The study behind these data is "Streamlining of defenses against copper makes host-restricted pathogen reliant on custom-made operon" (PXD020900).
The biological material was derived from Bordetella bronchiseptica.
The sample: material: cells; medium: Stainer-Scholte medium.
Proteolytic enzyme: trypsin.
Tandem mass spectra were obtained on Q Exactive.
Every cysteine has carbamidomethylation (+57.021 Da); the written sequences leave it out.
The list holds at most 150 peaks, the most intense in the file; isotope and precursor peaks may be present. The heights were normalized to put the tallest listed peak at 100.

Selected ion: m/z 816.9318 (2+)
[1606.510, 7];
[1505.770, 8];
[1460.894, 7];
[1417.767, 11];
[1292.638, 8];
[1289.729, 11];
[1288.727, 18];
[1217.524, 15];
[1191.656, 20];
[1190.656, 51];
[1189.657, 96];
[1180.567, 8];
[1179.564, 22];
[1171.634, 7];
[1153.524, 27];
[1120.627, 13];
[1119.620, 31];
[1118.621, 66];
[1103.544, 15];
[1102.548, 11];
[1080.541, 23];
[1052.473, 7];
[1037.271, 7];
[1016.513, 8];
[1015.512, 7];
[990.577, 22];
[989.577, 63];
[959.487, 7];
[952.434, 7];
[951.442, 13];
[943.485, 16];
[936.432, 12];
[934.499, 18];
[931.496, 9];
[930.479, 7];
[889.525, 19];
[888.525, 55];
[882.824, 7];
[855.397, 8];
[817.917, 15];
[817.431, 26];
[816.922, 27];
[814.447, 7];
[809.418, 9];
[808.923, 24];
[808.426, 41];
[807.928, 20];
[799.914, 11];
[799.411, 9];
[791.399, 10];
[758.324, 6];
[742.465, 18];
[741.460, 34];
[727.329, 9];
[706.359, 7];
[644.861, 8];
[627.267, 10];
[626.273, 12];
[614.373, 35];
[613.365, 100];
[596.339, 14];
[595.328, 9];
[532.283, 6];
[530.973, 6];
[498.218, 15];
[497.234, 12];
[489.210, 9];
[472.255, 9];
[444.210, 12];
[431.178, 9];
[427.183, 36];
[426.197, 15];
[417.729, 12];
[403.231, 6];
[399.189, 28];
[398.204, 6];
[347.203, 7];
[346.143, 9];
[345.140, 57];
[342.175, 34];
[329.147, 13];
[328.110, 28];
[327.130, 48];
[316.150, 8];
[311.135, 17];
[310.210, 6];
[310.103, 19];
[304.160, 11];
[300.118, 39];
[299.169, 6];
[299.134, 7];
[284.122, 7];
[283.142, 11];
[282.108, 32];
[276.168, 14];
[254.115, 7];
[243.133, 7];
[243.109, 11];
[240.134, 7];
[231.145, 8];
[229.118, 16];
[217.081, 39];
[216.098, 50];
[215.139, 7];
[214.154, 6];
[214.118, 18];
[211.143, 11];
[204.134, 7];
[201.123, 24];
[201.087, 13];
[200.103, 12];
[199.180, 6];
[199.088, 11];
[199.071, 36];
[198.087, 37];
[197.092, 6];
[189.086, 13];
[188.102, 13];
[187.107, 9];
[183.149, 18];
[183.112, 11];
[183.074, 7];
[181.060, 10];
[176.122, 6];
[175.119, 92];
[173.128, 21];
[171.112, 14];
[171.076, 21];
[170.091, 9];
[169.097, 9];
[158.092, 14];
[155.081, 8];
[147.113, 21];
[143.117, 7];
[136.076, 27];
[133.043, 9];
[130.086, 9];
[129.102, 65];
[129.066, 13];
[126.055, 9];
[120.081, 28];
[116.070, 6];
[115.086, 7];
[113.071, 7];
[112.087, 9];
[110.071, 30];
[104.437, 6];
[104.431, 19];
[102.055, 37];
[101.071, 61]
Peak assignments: 175.119 [y1], 304.160 [y2], 403.231 [y3], 613.365 [y5], 741.460 [y6], 888.525 [y7], 989.577 [y8], 1118.621 [y9], 1189.657 [y10], 595.328 [y10²⁺], 1288.727 [y11], 644.861 [y11²⁺], 1417.767 [y12], 216.098 [b2], 345.140 [b3], 444.210 [b4], 158.092 [y1-NH3], 596.339 [y5-NH3], 198.087 [b2-H2O], 199.071 [b2-NH3], 327.130 [b3-H2O], 328.110 [b3-NH3], 426.197 [b4-H2O], 427.183 [b4-NH3], 497.234 [b5-H2O], 498.218 [b5-NH3], 626.273 [b6-H2O], 627.267 [b6-NH3], 727.329 [b7-H2O], 101.071 [a1], 188.102 [a2], 807.928 [prec-H2O²⁺], 808.426 [prec-NH3²⁺], 143.117 [internal VA-CO], 171.112 [internal VA], 183.074 [internal AE-H2O], 183.149 [internal PL-CO], 189.086 [internal SE-CO], 201.087 [internal AE], 201.123 [internal EV-CO], 211.143 [internal PL], 217.081 [internal SE], 229.118 [internal EV], 276.168 [internal FK], 310.210 [internal PLV], 316.150 [internal SEV], 102.055 [imm(E)], 112.087 [imm(R-NH3)], 120.081 [imm(F)], 176.122 [y1+i], 199.088 [b2-H2O+i], 346.143 [b3+i], 614.373 [y5+i], 742.465 [y6+i], 808.923 [prec-NH3²⁺+i], 809.418 [prec-NH3²⁺+2i], 889.525 [y7+i], 990.577 [y8+i], 1119.620 [y9+i], 1120.627 [y9+2i], 1190.656 [y10+i], 1191.656 [y10+2i], 1289.729 [y11+i]
Top hit: QSEVAETFKPLVER
Confidence in the match: very strong, 99%
PTMs: none | Chemical formula: C72H117N19O24 | Precursor mass error: -1.7 ppm | Explained intensity: 60% | Taxon: Bordetella bronchiseptica | Residues the ladder does not order: Q1-S2, P10-L11